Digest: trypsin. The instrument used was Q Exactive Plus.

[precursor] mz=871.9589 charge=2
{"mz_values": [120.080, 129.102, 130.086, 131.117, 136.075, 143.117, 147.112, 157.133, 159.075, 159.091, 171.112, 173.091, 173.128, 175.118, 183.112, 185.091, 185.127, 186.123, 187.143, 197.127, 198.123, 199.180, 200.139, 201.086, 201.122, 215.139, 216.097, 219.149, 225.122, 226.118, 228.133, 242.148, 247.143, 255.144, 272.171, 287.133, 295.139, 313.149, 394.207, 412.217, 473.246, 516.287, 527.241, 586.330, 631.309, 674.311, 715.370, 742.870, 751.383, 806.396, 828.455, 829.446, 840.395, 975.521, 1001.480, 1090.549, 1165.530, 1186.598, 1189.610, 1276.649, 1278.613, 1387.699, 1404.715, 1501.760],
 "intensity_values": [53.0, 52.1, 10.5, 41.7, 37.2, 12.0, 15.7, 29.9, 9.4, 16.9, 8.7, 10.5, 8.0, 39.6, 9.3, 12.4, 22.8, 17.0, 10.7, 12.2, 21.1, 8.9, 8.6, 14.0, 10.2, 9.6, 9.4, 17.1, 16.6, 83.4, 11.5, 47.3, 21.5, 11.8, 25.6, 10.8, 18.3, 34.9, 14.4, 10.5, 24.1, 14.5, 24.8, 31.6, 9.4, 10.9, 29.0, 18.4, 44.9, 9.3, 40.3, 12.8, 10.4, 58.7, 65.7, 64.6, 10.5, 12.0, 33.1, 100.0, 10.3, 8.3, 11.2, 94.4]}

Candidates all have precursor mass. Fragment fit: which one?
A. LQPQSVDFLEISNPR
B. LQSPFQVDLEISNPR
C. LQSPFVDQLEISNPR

LQPQSVDFLEISNPR, candidate A.

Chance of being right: 0.99
Identified fragments: 120.080 [imm(F)], 173.128 [int(IS-CO)], 175.118 [y1], 183.112 [int(IS-H2O)], 198.123 [int(QP-CO)], 201.122 [int(IS)], 216.097 [int(QS)], 225.122 [b2-NH3], 226.118 [int(QP)], 242.148 [b2], 255.144 [y2-NH3], 272.171 [y2], 295.139 [int(PQS-H2O)], 313.149 [int(PQS)], 412.217 [int(PQSV)], 473.246 [y4], 527.241 [int(PQSVD)], 586.330 [y5], 674.311 [int(PQSVDF)], 715.370 [y6], 742.870 [y13-NH3(2+)], 751.383 [y13(2+)], 828.455 [y7], 975.521 [y8], 1090.549 [y9], 1189.610 [y10], 1276.649 [y11], 1404.715 [y12], 1501.760 [y13]
Likely interfering peptide: LAEEWDGHAVGLIAEVDC[Carbamidomethyl]TTEGKPLC[Carbamidomethyl]DANGVR [z=4] - 185.127 [b2], 516.287 [y5], 631.309 [y6], 1001.480 [y9], 1165.530 [b11], 1186.598 [y11], 1278.613 [b12]